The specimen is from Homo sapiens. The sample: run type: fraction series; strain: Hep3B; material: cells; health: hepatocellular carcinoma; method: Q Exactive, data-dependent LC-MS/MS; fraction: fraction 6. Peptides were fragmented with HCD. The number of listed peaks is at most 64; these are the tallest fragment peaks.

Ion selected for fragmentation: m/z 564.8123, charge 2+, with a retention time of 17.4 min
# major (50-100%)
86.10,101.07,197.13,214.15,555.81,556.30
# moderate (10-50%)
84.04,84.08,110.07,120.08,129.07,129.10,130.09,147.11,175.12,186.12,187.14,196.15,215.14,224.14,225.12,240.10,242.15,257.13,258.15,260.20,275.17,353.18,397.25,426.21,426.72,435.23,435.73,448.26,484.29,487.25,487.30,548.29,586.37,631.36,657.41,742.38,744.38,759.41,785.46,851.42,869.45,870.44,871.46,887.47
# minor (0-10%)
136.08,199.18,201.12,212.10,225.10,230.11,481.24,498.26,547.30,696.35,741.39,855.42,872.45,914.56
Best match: QLQQFSHIK (prob. 0.99)
Modifications: none; Chemical formula: C51H81N15O14; Monoisotopic mass: 1127.6087 Da; Error: +1.2 ppm; Explained intensity: 71%; Cleavages seen: 7 of 8; From protein: Zinc finger CCCH domain-containing protein 4 (ZC3H4, Q9UPT8); Protein's organism: Homo sapiens; Order taken from the database: Q1-L2
Fragment annotation:
84.04,imm. Q-NH3
84.08,imm. K-NH3
86.10,imm. L/I
101.07,a1+
110.07,imm. H
120.08,imm. F
129.10,y1-H2O+
130.09,y1-NH3+
147.11,y1+
214.15,a2+
224.14,b2-H2O+
225.12,b2-NH3+
242.15,b2+
257.13,internal QQ
260.20,y2+
353.18,b3-NH3+
397.25,y3+
426.21,b7-H2O++
426.72,b7-H2O++ isotope
435.23,y7-H2O++
435.73,y7-NH3++
481.24,b4-NH3+
484.29,y4+
555.81,prec-H2O++
556.30,prec-H2O++ isotope
631.36,y5+
742.38,y6-NH3+
759.41,y6+
851.42,b7-H2O+
869.45,y7-H2O+
870.44,y7-NH3+
887.47,y7+